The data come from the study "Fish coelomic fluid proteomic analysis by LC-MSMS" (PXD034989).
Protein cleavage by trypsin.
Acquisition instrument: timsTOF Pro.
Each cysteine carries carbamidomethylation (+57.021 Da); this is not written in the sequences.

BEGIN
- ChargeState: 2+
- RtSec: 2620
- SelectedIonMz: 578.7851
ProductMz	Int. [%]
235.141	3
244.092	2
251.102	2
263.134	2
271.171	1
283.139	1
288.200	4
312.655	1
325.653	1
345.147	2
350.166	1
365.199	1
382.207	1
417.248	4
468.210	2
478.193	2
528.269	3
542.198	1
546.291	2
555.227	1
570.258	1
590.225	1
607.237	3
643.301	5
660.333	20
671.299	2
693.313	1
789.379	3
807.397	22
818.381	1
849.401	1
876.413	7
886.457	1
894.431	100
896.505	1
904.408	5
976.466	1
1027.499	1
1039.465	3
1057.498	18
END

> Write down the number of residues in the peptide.
Its length is 9 residues.

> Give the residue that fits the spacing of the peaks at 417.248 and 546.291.
The separation is 129.043, consistent with glutamate (E) at residue mass 129.043.

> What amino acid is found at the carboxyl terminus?
R (arginine).

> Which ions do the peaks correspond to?
- 235.141: a2
- 244.092: NE internal
- 251.102: YS internal
- 271.171: y2-NH3
- 288.200: y2
- 350.166: b3
- 417.248: y3
- 478.193: SFNE internal
- 528.269: y4-H2O
- 546.291: y4
- 643.301: y5-NH3
- 660.333: y5
- 789.379: y6-H2O
- 807.397: y6
- 876.413: y7-H2O
- 894.431: y7
- 1039.465: y8-H2O
- 1057.498: y8

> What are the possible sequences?
  VYSFNEELR, confident, 99%

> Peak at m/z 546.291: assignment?
Ion: y4. m/z: 546.291. Corresponds to the last 4 residues (EELR), charge 1+.

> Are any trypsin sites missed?
None present.